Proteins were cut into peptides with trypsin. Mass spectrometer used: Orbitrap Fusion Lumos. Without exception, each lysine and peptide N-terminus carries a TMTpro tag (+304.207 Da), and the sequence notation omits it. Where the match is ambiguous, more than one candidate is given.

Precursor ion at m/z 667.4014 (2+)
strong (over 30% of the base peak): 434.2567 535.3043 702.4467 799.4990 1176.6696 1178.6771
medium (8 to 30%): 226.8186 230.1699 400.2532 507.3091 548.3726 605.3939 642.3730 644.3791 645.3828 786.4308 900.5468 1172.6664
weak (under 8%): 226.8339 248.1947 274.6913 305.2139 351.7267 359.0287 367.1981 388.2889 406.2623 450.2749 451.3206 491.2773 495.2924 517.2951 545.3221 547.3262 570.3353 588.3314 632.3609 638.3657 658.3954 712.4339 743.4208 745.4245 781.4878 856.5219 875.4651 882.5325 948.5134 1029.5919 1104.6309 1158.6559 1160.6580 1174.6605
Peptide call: ETPPGPK [0.99]
Mods: only the fixed ones
Chemical formula: C48[13C]14H102N10[15N]4O17
Precursor error: -1.2 ppm
Share of listed intensity explained: 64%
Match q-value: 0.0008
Neutral mass: 1332.788 Da
Peak identities: whole tag (305.2139) | y4^2+ (351.7267) | y5^2+ (400.2532) | a1 (406.2623) | b1 (434.2567) | y1 (451.3206) | a2 (507.3091) | b2-18 (517.2951) | b2 (535.3043) | y2 (548.3726) | y3 (605.3939) | b3 (632.3609) | p-18^2+ (658.3954) | y4 (702.4467) | b5 (786.4308) | y5 (799.4990) | y6-18 (882.5325) | y6 (900.5468)